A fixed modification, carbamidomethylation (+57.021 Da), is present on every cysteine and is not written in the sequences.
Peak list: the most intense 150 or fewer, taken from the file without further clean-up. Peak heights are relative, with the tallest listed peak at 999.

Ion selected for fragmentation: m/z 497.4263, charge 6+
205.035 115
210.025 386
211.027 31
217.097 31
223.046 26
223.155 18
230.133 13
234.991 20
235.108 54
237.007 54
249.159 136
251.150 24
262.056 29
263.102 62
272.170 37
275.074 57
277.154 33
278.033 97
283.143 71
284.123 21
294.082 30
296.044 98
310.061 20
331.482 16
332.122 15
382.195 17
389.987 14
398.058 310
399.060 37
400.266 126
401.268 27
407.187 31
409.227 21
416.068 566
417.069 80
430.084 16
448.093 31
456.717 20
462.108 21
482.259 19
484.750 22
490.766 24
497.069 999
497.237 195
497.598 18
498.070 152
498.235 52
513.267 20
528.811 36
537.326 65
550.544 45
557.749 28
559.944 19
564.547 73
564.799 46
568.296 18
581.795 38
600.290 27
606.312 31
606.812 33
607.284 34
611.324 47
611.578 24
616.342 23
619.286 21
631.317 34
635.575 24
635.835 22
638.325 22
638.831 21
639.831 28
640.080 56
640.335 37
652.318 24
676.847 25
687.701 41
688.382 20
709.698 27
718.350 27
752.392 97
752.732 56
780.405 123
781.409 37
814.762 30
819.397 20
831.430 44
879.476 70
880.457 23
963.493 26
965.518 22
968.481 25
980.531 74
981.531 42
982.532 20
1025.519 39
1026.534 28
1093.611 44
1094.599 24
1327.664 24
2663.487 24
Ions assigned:
400.27 → y3 +PRK
537.33 → y4 +H
780.41 → y6 +NE
879.48 → y7 +V
980.53 → y8 +T
490.77 → y8++
1093.61 → y9 +L
687.70 → y17+++
752.39 → y19+++ +GH
277.15 → b2 +LY
382.20 → y6-NH3++
963.49 → y8-NH3
482.26 → y8-NH3++
249.16 → a2
401.27 → y3 isotope
752.73 → y19+++ isotope
781.41 → y6 isotope
981.53 → y8 isotope
982.53 → y8 2nd isotope
Top hit: LYFDSVGHYSRPDVLHLTVNEHPRK
Posterior probability: 90%
Alternative assignments: none
Chemical formula: C135H203N39O38
Calculated monoisotopic mass: 2978.5151 Da
Precursor mass error: -0.3 ppm
Matched intensity: 17%
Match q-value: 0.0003

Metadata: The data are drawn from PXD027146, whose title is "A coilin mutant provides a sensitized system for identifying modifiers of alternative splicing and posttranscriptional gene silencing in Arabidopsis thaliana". The sample analysed here came from Arabidopsis thaliana. Sample conditions: strain: Col-0; material: seedlings; time: 2 weeks old. Digestion of the proteins employed trypsin. Acquisition details: instrument Q Exactive, fragmentation HCD.